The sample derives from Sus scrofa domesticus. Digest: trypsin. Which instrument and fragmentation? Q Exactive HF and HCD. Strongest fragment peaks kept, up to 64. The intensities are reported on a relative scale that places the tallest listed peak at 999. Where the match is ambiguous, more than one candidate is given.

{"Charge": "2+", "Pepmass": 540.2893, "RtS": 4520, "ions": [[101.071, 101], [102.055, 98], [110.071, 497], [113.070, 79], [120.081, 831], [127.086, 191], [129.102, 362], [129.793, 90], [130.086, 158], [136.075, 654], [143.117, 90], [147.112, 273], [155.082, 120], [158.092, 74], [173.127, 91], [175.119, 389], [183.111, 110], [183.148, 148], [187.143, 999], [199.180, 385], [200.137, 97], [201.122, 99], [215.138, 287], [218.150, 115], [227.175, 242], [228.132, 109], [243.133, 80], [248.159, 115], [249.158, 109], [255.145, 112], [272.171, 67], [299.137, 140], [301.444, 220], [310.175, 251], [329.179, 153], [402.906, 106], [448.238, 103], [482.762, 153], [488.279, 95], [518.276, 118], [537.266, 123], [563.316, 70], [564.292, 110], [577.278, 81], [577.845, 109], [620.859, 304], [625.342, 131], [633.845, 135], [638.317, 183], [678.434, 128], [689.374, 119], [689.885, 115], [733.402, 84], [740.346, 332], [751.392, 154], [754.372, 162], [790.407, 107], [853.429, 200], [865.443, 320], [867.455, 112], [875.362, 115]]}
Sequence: TLNLTSMATK
Probability correct: 99%
Also possible: -
Mods: none
Calculated monoisotopic mass: 1078.5692 Da
Intensity explained: 27%
Order not fixed by the main ion series: T1-L2, S6-A8
Peak annotations:
y1-18	129.102
y1-17	130.086
y1	147.112
a2	187.143
b2	215.138
y2	248.159
b3	329.179
y5	537.266
y6	638.317
y7	751.392
y8	865.443